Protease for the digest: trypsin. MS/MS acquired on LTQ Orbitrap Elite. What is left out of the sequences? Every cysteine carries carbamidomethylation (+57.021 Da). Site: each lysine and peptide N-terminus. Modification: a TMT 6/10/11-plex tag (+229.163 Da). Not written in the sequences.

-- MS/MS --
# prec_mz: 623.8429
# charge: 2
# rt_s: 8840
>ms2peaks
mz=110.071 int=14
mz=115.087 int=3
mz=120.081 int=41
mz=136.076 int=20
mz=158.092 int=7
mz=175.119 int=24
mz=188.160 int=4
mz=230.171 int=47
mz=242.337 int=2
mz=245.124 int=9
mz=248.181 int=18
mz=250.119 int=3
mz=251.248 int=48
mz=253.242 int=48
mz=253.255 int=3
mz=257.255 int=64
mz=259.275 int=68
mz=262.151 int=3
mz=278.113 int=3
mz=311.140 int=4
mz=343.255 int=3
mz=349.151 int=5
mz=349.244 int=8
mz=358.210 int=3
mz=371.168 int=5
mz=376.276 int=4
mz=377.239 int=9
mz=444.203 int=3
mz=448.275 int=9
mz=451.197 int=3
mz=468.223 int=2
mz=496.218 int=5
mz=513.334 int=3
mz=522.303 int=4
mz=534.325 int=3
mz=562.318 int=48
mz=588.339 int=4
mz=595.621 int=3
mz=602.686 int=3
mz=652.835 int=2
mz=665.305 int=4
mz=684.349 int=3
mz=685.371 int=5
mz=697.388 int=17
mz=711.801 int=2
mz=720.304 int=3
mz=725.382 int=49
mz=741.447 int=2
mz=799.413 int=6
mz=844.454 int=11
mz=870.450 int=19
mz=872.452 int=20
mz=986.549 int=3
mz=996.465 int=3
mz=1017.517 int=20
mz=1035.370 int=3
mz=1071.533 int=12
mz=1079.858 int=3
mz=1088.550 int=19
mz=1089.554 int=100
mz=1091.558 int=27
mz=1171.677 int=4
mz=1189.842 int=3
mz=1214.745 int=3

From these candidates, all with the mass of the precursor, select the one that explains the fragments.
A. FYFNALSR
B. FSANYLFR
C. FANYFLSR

C - FANYFLSR.

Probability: 99%
Peak annotations: immonium F = 120.081, immonium Y = 136.076, y1-NH3 = 158.092, y1 = 175.119, cleaved tag = 230.171, y2-NH3 = 245.124, y2 = 262.151, int. ANY = 349.151, a1 = 349.244, y3-NH3 = 358.210, b1 = 377.239, b2 = 448.275, int. ANYF = 496.218, y4 = 522.303, a3 = 534.325, b3 = 562.318, y5 = 685.371, a4 = 697.388, b4 = 725.382, y6 = 799.413, a5 = 844.454, y7 = 870.450, b5 = 872.452